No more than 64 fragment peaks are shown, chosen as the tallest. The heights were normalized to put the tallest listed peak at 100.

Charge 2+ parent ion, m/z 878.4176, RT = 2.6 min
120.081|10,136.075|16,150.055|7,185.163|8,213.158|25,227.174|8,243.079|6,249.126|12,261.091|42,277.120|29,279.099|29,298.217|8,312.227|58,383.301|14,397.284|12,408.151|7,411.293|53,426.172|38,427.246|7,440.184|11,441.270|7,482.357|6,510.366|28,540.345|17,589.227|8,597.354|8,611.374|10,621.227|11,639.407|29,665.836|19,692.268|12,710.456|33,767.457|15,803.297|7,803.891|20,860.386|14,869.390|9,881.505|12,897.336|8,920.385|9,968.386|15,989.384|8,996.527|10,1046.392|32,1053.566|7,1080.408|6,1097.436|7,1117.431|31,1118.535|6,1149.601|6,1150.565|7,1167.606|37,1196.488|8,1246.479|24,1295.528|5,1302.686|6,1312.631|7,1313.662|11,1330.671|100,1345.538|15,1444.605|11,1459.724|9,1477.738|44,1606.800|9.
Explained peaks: y2 (279.099), y3 (426.172), y4 (589.227), y8 (989.384), y9 (1046.392), y10 (1117.431), y11 (1246.479), y12 (1345.538), y13 (1444.605), b2 (213.158), b3 (312.227), b4 (411.293), b5 (510.366), b6 (639.407), b7 (710.456), b8 (767.457), b9 (881.505), b10 (996.527), b11 (1053.566), b12 (1167.606), b13 (1330.671), b14 (1477.738), b15 (1606.800), y2-H2O (261.091), y3-H2O (408.151), b12-H2O (1149.601), b12-NH3 (1150.565), b13-H2O (1312.631), b13-NH3 (1313.662), b14-H2O (1459.724), a2 (185.163), a4 (383.301), internal-FE (277.120), internal-VVVV (397.284), internal-YFE (440.184), immonium F (120.081), immonium Y (136.075)
Assignment: IVVVVEAGNDGNYFEM
Assignment confidence: secure
Alternatives: none
Formula: C78H118N18O26S; Precursor mass error: +1.2 ppm

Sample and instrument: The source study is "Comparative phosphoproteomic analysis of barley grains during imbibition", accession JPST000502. The proteins were cleaved with trypsin. MS used: TripleTOF 5600.